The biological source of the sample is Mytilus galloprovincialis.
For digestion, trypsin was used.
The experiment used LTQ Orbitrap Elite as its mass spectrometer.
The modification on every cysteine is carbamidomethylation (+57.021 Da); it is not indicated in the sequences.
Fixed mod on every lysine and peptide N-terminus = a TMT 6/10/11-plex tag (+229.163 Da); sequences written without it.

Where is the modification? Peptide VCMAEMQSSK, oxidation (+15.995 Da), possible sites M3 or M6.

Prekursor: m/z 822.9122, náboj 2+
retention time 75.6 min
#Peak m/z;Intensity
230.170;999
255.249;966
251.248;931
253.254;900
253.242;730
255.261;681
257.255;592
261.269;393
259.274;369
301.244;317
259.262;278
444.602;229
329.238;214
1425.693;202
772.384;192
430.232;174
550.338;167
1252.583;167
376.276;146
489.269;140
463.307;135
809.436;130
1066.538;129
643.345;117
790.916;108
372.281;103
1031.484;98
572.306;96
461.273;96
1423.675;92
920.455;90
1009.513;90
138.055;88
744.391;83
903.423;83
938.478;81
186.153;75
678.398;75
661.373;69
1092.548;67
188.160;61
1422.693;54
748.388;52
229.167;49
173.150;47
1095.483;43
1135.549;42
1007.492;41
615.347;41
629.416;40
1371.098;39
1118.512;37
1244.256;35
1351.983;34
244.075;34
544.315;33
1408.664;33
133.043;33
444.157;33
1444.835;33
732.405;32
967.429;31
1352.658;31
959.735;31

Putting the modification on M3 matches y5+ at 809.436, y6+ at 938.478 and y7+ at 1009.513; putting it on M6 does not. So it is M3: VCM(ox)AEMQSSK.

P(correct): 99%
Marked peaks: 133.043 [immonium C(cam)], 230.170 [whole tag], 301.244 [a1+], 329.238 [b1+], 376.276 [y1+], 461.273 [a2+], 463.307 [y2+], 489.269 [b2+], 550.338 [y3+], 572.306 [b3-CH4SO+], 643.345 [b4-CH4SO+], 661.373 [y4-NH3+], 678.398 [y4+], 772.384 [b5-CH4SO+], 790.916 [precursor-CH4SO++], 809.436 [y5+], 903.423 [b6-CH4SO+], 938.478 [y6+], 967.429 [b6+], 1009.513 [y7+], 1031.484 [b7-CH4SO+], 1092.548 [y8-CH4SO+], 1095.483 [b7+], 1118.512 [b8-CH4SO+], 1252.583 [y9-CH4SO+]